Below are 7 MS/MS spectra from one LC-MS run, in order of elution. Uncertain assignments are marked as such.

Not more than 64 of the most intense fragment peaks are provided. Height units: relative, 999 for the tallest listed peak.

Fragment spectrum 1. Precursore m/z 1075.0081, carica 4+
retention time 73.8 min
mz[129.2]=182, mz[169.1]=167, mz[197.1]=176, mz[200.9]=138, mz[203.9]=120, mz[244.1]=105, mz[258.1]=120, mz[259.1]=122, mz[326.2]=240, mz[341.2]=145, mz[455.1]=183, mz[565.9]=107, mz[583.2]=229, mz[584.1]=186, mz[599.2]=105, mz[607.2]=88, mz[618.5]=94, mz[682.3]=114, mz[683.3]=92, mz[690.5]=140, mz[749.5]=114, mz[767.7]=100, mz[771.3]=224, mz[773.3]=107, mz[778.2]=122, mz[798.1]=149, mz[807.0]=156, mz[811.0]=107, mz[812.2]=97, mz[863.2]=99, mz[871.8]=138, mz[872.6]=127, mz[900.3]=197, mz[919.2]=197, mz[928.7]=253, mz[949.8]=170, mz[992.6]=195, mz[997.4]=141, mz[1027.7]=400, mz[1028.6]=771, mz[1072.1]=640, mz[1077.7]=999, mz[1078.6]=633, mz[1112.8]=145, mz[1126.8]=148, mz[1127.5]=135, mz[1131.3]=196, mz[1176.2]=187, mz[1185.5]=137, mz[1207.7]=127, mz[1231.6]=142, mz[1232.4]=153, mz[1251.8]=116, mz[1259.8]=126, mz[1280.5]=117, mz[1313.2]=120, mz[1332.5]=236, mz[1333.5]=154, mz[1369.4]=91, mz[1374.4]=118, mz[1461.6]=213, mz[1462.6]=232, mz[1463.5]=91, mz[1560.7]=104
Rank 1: GGSGPRNWGS(-h2o)IKEAFSEIEAVPVEEQVETTETEATEEHGK (confidence 0.40) / GGSGPRNWGSIKE(-h2o)AFSEIEAVPVEEQVETTETEATEEHGK (confidence 0.25) / GGSGPRNWGSIKEAFS(-h2o)EIEAVPVEEQVETTETEATEEHGK (confidence 0.15) / GGSGPRNWGSIKEAFSE(-h2o)IEAVPVEEQVETTETEATEEHGK (confidence 0.05)
Precursor neutral mass: 4296.003 Da
Peak identities, assuming the first:
mz[129.2]=182 <?>, mz[169.1]=167 <?>, mz[197.1]=176 <?>, mz[200.9]=138 <?>, mz[203.9]=120 <y2>, mz[244.1]=105 <?>, mz[258.1]=120 <?>, mz[259.1]=122 <b4>, mz[326.2]=240 <?>, mz[341.2]=145 <y3>, mz[455.1]=183 <?>, mz[565.9]=107 <y10^2>, mz[583.2]=229 <?>, mz[584.1]=186 <?>, mz[599.2]=105 <y5>, mz[607.2]=88 <?>, mz[618.5]=94 <?>, mz[682.3]=114 <y6-H2O>, mz[683.3]=92 <?>, mz[690.5]=140 <b14^2>, mz[749.5]=114 <?>, mz[767.7]=100 <?>, mz[771.3]=224 <y7>, mz[773.3]=107 <?>, mz[778.2]=122 <?>, mz[798.1]=149 <?>, mz[807.0]=156 <?>, mz[811.0]=107 <?>, mz[812.2]=97 <?>, mz[863.2]=99 <?>, mz[871.8]=138 <b17^2>, mz[872.6]=127 <?>, mz[900.3]=197 <y8>, mz[919.2]=197 <?>, mz[928.7]=253 <b18^2>, mz[949.8]=170 <?>, mz[992.6]=195 <?>, mz[997.4]=141 <y27^3>, mz[1027.7]=400 <?>, mz[1028.6]=771 <b20^2>, mz[1072.1]=640 <y19^2>, mz[1077.7]=999 <b21^2>, mz[1078.6]=633 <?>, mz[1112.8]=145 <?>, mz[1126.8]=148 <b22^2>, mz[1127.5]=135 <?>, mz[1131.3]=196 <?>, mz[1176.2]=187 <b23^2>, mz[1185.5]=137 <?>, mz[1207.7]=127 <?>, mz[1231.6]=142 <y11 or b24-H2O^2>, mz[1232.4]=153 <?>, mz[1251.8]=116 <?>, mz[1259.8]=126 <?>, mz[1280.5]=117 <?>, mz[1313.2]=120 <?>, mz[1332.5]=236 <y12>, mz[1333.5]=154 <y12 13C>, mz[1369.4]=91 <b26^2>, mz[1374.4]=118 <?>, mz[1461.6]=213 <y13>, mz[1462.6]=232 <y13 13C>, mz[1463.5]=91 <?>, mz[1560.7]=104 <y14>

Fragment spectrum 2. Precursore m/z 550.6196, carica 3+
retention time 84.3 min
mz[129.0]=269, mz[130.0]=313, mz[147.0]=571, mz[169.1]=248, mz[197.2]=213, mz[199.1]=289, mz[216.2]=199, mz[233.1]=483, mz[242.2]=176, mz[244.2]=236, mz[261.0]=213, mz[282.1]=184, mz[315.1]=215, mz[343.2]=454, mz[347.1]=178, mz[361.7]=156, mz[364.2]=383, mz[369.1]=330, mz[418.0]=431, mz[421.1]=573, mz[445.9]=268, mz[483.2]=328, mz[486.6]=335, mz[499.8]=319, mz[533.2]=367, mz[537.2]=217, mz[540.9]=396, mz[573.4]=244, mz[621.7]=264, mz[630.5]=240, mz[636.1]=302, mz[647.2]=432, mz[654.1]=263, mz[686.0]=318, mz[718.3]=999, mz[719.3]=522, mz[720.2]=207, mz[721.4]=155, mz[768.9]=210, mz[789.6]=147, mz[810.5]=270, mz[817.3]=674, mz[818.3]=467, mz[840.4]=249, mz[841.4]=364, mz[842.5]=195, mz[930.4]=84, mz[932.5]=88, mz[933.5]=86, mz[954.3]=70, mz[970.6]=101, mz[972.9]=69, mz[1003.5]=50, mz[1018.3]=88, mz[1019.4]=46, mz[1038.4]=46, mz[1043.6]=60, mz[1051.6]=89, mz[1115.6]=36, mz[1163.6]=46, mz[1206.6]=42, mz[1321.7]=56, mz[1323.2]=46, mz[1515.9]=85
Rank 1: VSGVEC(diox)LIVANDATVK (confidence 0.85)
Precursor error: +1.7 ppm
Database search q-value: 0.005
Precursor neutral mass: 1648.837 Da
Order not shown by the fragments: V1-V4, E5-C6, D12-A13, T14-V15
Peak identities:
mz[129.0]=269 <y1-H2O>, mz[130.0]=313 <y1-NH3>, mz[147.0]=571 <y1>, mz[169.1]=248 <b2-H2O>, mz[197.2]=213 <?>, mz[199.1]=289 <?>, mz[216.2]=199 <?>, mz[233.1]=483 <?>, mz[242.2]=176 <?>, mz[244.2]=236 <?>, mz[261.0]=213 <?>, mz[282.1]=184 <?>, mz[315.1]=215 <a4>, mz[343.2]=454 <b4>, mz[347.1]=178 <y3>, mz[361.7]=156 <?>, mz[364.2]=383 <?>, mz[369.1]=330 <?>, mz[418.0]=431 <?>, mz[421.1]=573 <?>, mz[445.9]=268 <?>, mz[483.2]=328 <?>, mz[486.6]=335 <?>, mz[499.8]=319 <?>, mz[533.2]=367 <y5>, mz[537.2]=217 <?>, mz[540.9]=396 <?>, mz[573.4]=244 <?>, mz[621.7]=264 <?>, mz[630.5]=240 <?>, mz[636.1]=302 <?>, mz[647.2]=432 <y6>, mz[654.1]=263 <y12^2>, mz[686.0]=318 <?>, mz[718.3]=999 <y7>, mz[719.3]=522 <y7 13C>, mz[720.2]=207 <?>, mz[721.4]=155 <?>, mz[768.9]=210 <?>, mz[789.6]=147 <?>, mz[810.5]=270 <?>, mz[817.3]=674 <y8>, mz[818.3]=467 <?>, mz[840.4]=249 <?>, mz[841.4]=364 <?>, mz[842.5]=195 <?>, mz[930.4]=84 <y9>, mz[932.5]=88 <b9>, mz[933.5]=86 <?>, mz[954.3]=70 <?>, mz[970.6]=101 <?>, mz[972.9]=69 <?>, mz[1003.5]=50 <b10>, mz[1018.3]=88 <?>, mz[1019.4]=46 <?>, mz[1038.4]=46 <?>, mz[1043.6]=60 <y10>, mz[1051.6]=89 <?>, mz[1115.6]=36 <?>, mz[1163.6]=46 <?>, mz[1206.6]=42 <?>, mz[1321.7]=56 <?>, mz[1323.2]=46 <?>, mz[1515.9]=85 <?>

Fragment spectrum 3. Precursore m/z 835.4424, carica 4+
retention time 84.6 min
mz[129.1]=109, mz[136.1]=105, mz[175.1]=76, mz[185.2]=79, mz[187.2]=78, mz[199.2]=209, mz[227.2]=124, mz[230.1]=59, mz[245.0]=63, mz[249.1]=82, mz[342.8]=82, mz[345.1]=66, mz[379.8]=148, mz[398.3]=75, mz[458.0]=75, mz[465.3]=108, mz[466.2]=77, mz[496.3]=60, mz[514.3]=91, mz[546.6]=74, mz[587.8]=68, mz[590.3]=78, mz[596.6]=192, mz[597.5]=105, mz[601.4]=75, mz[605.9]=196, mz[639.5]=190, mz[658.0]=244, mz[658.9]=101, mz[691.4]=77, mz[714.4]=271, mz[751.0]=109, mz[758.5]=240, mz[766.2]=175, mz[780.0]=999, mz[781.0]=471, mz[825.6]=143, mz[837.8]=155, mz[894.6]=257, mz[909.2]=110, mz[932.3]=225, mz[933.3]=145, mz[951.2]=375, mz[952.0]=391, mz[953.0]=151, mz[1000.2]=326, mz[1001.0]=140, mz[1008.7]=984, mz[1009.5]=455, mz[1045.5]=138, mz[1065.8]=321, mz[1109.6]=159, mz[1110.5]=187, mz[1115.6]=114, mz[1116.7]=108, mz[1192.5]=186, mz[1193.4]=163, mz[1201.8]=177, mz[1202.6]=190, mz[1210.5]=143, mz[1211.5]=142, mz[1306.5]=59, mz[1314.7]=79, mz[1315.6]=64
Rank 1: not identified
Precursor neutral mass: 3337.740 Da

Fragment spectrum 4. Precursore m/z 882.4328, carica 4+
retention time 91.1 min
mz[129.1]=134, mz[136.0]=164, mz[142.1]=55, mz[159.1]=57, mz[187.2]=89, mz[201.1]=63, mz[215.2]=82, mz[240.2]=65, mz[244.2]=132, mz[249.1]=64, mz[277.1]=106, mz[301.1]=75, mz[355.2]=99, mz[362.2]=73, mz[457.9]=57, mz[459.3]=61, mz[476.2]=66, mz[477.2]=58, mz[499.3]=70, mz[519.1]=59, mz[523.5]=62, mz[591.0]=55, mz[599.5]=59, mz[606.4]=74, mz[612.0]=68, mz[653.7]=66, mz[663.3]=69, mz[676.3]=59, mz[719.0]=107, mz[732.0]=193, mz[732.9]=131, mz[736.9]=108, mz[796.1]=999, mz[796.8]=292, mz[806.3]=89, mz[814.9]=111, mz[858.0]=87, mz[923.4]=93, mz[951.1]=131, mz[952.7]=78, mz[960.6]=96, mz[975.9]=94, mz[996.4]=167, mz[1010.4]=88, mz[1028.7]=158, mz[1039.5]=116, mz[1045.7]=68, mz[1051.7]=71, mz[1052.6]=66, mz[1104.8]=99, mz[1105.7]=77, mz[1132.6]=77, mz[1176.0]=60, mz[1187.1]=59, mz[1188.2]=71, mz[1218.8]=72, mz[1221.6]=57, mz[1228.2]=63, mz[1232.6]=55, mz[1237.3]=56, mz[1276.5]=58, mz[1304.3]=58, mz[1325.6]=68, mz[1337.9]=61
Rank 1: LTGTLDSNRSIYDVFELEFNDGAYSLKDGTGK at M+1 (confidence 0.90)
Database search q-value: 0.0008
Precursor neutral mass: 3525.702 Da (M+1 peak)
Order not shown by the fragments: L1-T2, G3-D6, S7-S10, I11-D13, F15-E16, L17-E18, D21-G22, A23-D28, G29-K32
Peak identities:
mz[129.1]=134 <y1-H2O>, mz[136.0]=164 <immonium Y>, mz[142.1]=55 <?>, mz[159.1]=57 <?>, mz[187.2]=89 <a2 or y2-NH3>, mz[201.1]=63 <?>, mz[215.2]=82 <b2>, mz[240.2]=65 <?>, mz[244.2]=132 <a3>, mz[249.1]=64 <?>, mz[277.1]=106 <?>, mz[301.1]=75 <?>, mz[355.2]=99 <b4-H2O>, mz[362.2]=73 <y4>, mz[457.9]=57 <?>, mz[459.3]=61 <y5-H2O>, mz[476.2]=66 <?>, mz[477.2]=58 <?>, mz[499.3]=70 <?>, mz[519.1]=59 <?>, mz[523.5]=62 <b10^2>, mz[591.0]=55 <?>, mz[599.5]=59 <?>, mz[606.4]=74 <y12^2>, mz[612.0]=68 <?>, mz[653.7]=66 <?>, mz[663.3]=69 <y13^2>, mz[676.3]=59 <?>, mz[719.0]=107 <b13^2>, mz[732.0]=193 <?>, mz[732.9]=131 <?>, mz[736.9]=108 <y14^2>, mz[796.1]=999 <?>, mz[796.8]=292 <?>, mz[806.3]=89 <?>, mz[814.9]=111 <?>, mz[858.0]=87 <y16^2>, mz[923.4]=93 <?>, mz[951.1]=131 <?>, mz[952.7]=78 <?>, mz[960.6]=96 <?>, mz[975.9]=94 <y26^3>, mz[996.4]=167 <y18^2>, mz[1010.4]=88 <?>, mz[1028.7]=158 <?>, mz[1039.5]=116 <y10>, mz[1045.7]=68 <?>, mz[1051.7]=71 <?>, mz[1052.6]=66 <?>, mz[1104.8]=99 <y30^3>, mz[1105.7]=77 <?>, mz[1132.6]=77 <?>, mz[1176.0]=60 <?>, mz[1187.1]=59 <?>, mz[1188.2]=71 <?>, mz[1218.8]=72 <?>, mz[1221.6]=57 <?>, mz[1228.2]=63 <?>, mz[1232.6]=55 <?>, mz[1237.3]=56 <?>, mz[1276.5]=58 <?>, mz[1304.3]=58 <?>, mz[1325.6]=68 <y13>, mz[1337.9]=61 <?>

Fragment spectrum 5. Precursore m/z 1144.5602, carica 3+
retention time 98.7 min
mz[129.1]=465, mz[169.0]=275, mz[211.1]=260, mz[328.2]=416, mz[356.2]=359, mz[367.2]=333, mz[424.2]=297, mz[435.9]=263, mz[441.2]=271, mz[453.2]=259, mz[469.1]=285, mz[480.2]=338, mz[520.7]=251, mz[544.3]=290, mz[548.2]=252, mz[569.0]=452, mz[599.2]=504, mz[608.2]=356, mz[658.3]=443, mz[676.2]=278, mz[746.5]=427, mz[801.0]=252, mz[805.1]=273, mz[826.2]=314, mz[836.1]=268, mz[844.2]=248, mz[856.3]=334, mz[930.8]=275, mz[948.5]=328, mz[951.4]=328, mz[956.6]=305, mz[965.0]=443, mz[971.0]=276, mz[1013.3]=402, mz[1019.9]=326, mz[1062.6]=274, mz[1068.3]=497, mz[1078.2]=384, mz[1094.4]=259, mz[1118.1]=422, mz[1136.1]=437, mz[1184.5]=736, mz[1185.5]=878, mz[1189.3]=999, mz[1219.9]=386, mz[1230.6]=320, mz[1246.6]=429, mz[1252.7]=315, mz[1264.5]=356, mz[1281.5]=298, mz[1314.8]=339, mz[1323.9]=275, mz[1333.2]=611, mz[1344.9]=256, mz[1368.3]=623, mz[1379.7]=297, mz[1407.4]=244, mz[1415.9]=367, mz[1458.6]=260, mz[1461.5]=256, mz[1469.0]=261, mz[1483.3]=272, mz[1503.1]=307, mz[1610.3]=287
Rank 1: AGGLGINLATADTVVIYDSDWNPHNDIQAFSR at M+1 (confidence 0.80) / AGGLGINLATADTVVIYDSDWNPHN(deam)DIQAFSR (confidence 0.05)
Precursor neutral mass: 3430.659 Da (M+1 peak)
Peak identities, assuming the first:
mz[129.1]=465 <b2>, mz[169.0]=275 <?>, mz[211.1]=260 <?>, mz[328.2]=416 <?>, mz[356.2]=359 <b5>, mz[367.2]=333 <?>, mz[424.2]=297 <?>, mz[435.9]=263 <?>, mz[441.2]=271 <a6>, mz[453.2]=259 <?>, mz[469.1]=285 <b6>, mz[480.2]=338 <y4>, mz[520.7]=251 <?>, mz[544.3]=290 <y9^2>, mz[548.2]=252 <?>, mz[569.0]=452 <?>, mz[599.2]=504 <?>, mz[608.2]=356 <y5>, mz[658.3]=443 <?>, mz[676.2]=278 <?>, mz[746.5]=427 <?>, mz[801.0]=252 <?>, mz[805.1]=273 <?>, mz[826.2]=314 <?>, mz[836.1]=268 <?>, mz[844.2]=248 <y14^2>, mz[856.3]=334 <?>, mz[930.8]=275 <?>, mz[948.5]=328 <?>, mz[951.4]=328 <?>, mz[956.6]=305 <?>, mz[965.0]=443 <b20-H2O^2>, mz[971.0]=276 <?>, mz[1013.3]=402 <?>, mz[1019.9]=326 <?>, mz[1062.6]=274 <?>, mz[1068.3]=497 <?>, mz[1078.2]=384 <?>, mz[1094.4]=259 <?>, mz[1118.1]=422 <?>, mz[1136.1]=437 <?>, mz[1184.5]=736 <y10>, mz[1185.5]=878 <?>, mz[1189.3]=999 <y20^2>, mz[1219.9]=386 <?>, mz[1230.6]=320 <?>, mz[1246.6]=429 <y21^2>, mz[1252.7]=315 <?>, mz[1264.5]=356 <?>, mz[1281.5]=298 <?>, mz[1314.8]=339 <?>, mz[1323.9]=275 <?>, mz[1333.2]=611 <?>, mz[1344.9]=256 <?>, mz[1368.3]=623 <y24^2>, mz[1379.7]=297 <?>, mz[1407.4]=244 <?>, mz[1415.9]=367 <?>, mz[1458.6]=260 <?>, mz[1461.5]=256 <?>, mz[1469.0]=261 <?>, mz[1483.3]=272 <?>, mz[1503.1]=307 <?>, mz[1610.3]=287 <?>

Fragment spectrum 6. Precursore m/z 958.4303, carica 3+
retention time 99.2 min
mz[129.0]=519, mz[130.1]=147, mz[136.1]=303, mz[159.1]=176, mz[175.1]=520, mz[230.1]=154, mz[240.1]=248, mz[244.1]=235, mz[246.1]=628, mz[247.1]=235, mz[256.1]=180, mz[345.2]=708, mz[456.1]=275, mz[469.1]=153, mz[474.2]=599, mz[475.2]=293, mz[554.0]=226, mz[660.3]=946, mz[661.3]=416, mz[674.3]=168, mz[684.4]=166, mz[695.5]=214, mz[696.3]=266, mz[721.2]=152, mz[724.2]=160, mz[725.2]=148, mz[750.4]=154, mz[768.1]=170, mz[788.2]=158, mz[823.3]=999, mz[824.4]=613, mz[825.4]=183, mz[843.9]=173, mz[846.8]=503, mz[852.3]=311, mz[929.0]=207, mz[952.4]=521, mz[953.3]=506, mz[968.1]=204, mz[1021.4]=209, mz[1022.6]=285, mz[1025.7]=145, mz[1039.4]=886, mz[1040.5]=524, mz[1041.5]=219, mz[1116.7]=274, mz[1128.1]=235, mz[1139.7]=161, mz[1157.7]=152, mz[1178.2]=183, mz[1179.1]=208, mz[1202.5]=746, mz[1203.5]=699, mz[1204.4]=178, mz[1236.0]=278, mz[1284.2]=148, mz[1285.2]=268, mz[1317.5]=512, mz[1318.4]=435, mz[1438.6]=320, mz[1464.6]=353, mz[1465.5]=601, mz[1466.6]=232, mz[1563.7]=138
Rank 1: GTDQDTGIQLEKVFDYSEYWEVAR and an aluminium ion in place of three protons (+23.958 Da), position not fixed by the fragments (confidence 0.90)
Precursor neutral mass: 2872.269 Da
Peak identities:
mz[129.0]=519 <?>, mz[130.1]=147 <?>, mz[136.1]=303 <immonium Y>, mz[159.1]=176 <immonium W>, mz[175.1]=520 <y1>, mz[230.1]=154 <?>, mz[240.1]=248 <?>, mz[244.1]=235 <?>, mz[246.1]=628 <y2>, mz[247.1]=235 <?>, mz[256.1]=180 <b3-H2O>, mz[345.2]=708 <y3>, mz[456.1]=275 <?>, mz[469.1]=153 <?>, mz[474.2]=599 <y4>, mz[475.2]=293 <?>, mz[554.0]=226 <?>, mz[660.3]=946 <y5>, mz[661.3]=416 <y5 13C>, mz[674.3]=168 <?>, mz[684.4]=166 <?>, mz[695.5]=214 <?>, mz[696.3]=266 <b13-H2O^2 or y16^3>, mz[721.2]=152 <?>, mz[724.2]=160 <?>, mz[725.2]=148 <?>, mz[750.4]=154 <?>, mz[768.1]=170 <?>, mz[788.2]=158 <b8>, mz[823.3]=999 <y6>, mz[824.4]=613 <y6 13C>, mz[825.4]=183 <?>, mz[843.9]=173 <?>, mz[846.8]=503 <y13^2>, mz[852.3]=311 <?>, mz[929.0]=207 <?>, mz[952.4]=521 <y7>, mz[953.3]=506 <?>, mz[968.1]=204 <?>, mz[1021.4]=209 <y8-H2O>, mz[1022.6]=285 <?>, mz[1025.7]=145 <?>, mz[1039.4]=886 <y8>, mz[1040.5]=524 <y8 13C>, mz[1041.5]=219 <?>, mz[1116.7]=274 <?>, mz[1128.1]=235 <?>, mz[1139.7]=161 <?>, mz[1157.7]=152 <?>, mz[1178.2]=183 <?>, mz[1179.1]=208 <y19^2>, mz[1202.5]=746 <y9>, mz[1203.5]=699 <y9 13C>, mz[1204.4]=178 <?>, mz[1236.0]=278 <?>, mz[1284.2]=148 <?>, mz[1285.2]=268 <?>, mz[1317.5]=512 <y10>, mz[1318.4]=435 <y10 13C>, mz[1438.6]=320 <?>, mz[1464.6]=353 <y11>, mz[1465.5]=601 <?>, mz[1466.6]=232 <?>, mz[1563.7]=138 <y12>

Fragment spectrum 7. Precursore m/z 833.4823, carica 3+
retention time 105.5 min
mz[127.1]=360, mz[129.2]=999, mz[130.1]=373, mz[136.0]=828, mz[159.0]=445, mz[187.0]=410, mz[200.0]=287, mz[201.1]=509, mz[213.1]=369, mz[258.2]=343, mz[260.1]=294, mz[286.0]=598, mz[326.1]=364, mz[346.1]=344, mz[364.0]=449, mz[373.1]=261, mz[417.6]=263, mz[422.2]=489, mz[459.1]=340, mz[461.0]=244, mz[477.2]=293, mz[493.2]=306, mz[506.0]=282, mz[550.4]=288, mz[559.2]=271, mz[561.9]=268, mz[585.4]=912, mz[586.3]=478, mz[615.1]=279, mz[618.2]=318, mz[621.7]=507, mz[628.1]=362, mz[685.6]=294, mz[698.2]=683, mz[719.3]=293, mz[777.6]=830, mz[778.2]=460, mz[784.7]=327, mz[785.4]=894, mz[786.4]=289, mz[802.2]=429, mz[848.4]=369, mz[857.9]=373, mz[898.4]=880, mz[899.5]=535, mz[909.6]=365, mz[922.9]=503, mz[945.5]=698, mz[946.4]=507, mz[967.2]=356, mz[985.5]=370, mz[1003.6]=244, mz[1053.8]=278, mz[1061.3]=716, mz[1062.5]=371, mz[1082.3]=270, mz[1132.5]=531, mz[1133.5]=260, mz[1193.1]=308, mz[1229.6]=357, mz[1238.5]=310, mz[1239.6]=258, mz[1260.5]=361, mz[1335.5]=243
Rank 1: EAYLIGKGLPPVQAYLSIPDIIK (confidence 0.99)
Precursor error: +2.2 ppm
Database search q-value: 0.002
Source protein: Pyruvate carboxylase (pc.L, A0A974D4L2)
Location: 82-104
Precursor neutral mass: 2497.425 Da
Order not shown by the fragments: E1-A2, I5-G6, K7-L9, P10-V12, P19-D20, I22-K23
Peak identities:
mz[127.1]=360 <?>, mz[129.2]=999 <?>, mz[130.1]=373 <?>, mz[136.0]=828 <immonium Y>, mz[159.0]=445 <?>, mz[187.0]=410 <?>, mz[200.0]=287 <?>, mz[201.1]=509 <b2>, mz[213.1]=369 <?>, mz[258.2]=343 <?>, mz[260.1]=294 <y2>, mz[286.0]=598 <?>, mz[326.1]=364 <?>, mz[346.1]=344 <?>, mz[364.0]=449 <b3>, mz[373.1]=261 <y3>, mz[417.6]=263 <?>, mz[422.2]=489 <?>, mz[459.1]=340 <?>, mz[461.0]=244 <?>, mz[477.2]=293 <b4>, mz[493.2]=306 <?>, mz[506.0]=282 <?>, mz[550.4]=288 <?>, mz[559.2]=271 <?>, mz[561.9]=268 <?>, mz[585.4]=912 <y5>, mz[586.3]=478 <?>, mz[615.1]=279 <?>, mz[618.2]=318 <y17^3>, mz[621.7]=507 <?>, mz[628.1]=362 <?>, mz[685.6]=294 <?>, mz[698.2]=683 <y6>, mz[719.3]=293 <b14^2>, mz[777.6]=830 <y14^2>, mz[778.2]=460 <?>, mz[784.7]=327 <?>, mz[785.4]=894 <y7>, mz[786.4]=289 <y7 13C>, mz[802.2]=429 <?>, mz[848.4]=369 <?>, mz[857.9]=373 <b16^2>, mz[898.4]=880 <y8>, mz[899.5]=535 <y8 13C>, mz[909.6]=365 <?>, mz[922.9]=503 <?>, mz[945.5]=698 <b9>, mz[946.4]=507 <b9 13C>, mz[967.2]=356 <?>, mz[985.5]=370 <?>, mz[1003.6]=244 <?>, mz[1053.8]=278 <?>, mz[1061.3]=716 <y9>, mz[1062.5]=371 <?>, mz[1082.3]=270 <?>, mz[1132.5]=531 <y10>, mz[1133.5]=260 <y10 13C>, mz[1193.1]=308 <?>, mz[1229.6]=357 <?>, mz[1238.5]=310 <b12>, mz[1239.6]=258 <b12 13C>, mz[1260.5]=361 <y11>, mz[1335.5]=243 <?>

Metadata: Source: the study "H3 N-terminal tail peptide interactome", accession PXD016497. Sampled organism(s): Xenopus laevis. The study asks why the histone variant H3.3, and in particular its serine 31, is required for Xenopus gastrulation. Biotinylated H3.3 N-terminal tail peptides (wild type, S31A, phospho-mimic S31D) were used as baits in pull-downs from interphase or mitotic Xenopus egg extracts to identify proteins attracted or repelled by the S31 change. Experimental condition: material: egg extract; extract: biotinylated H3.3 N-terminal tail peptide pull-down, streptavidin beads. Enzymatic digestion was performed using trypsin. Run on Orbitrap Fusion, fragmented with HCD. Fragment masses are of low resolution, good to about 0.5 m/z.